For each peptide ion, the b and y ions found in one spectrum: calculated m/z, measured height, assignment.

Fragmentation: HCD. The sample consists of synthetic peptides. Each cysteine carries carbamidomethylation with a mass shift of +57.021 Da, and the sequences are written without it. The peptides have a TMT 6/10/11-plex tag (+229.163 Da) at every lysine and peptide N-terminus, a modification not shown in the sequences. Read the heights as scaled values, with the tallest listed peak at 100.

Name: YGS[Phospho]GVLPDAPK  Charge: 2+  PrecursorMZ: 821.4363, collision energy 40
376.276[60%] y1+
393.234[30%] b1+
450.255[18%] b2+
473.328[100%] y2+
544.366[83%] y3+
659.393[6%] y4+
756.445[45%] y5+
773.343[6%] b5+
869.529[8%] y6+
886.427[3%] b6+
1025.619[2%] y8+

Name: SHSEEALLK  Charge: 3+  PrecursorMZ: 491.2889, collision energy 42
227.634[33%] b2++
271.150[37%] b3++
317.202[18%] b1+
335.672[46%] b4++
376.276[100%] y1+
400.193[59%] b5++
435.711[20%] b6++
454.261[45%] b2+
489.360[89%] y2+
541.293[15%] b3+
602.444[26%] y3+
670.336[12%] b4+
673.481[12%] y4+
799.378[15%] b5+
802.524[4%] y5+
870.415[8%] b6+

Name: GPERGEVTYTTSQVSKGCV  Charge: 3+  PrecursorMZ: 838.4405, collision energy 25
278.117[6%] y2+
428.230[8%] b6++
439.752[6%] y6++
528.288[5%] b8++
547.297[6%] y8++
609.819[12%] b9++
660.343[21%] b10++
692.396[16%] y4+
710.867[25%] b11++
754.383[30%] b12++
779.428[87%] y5+
818.412[77%] b13++
867.947[100%] b14++
878.497[41%] y6+
911.463[15%] b15++
1001.017[7%] y16++
1006.555[20%] y7+
1090.092[7%] b16++
1093.587[15%] y8+
1114.065[8%] y18++
1118.602[11%] b17++
1194.635[6%] y9+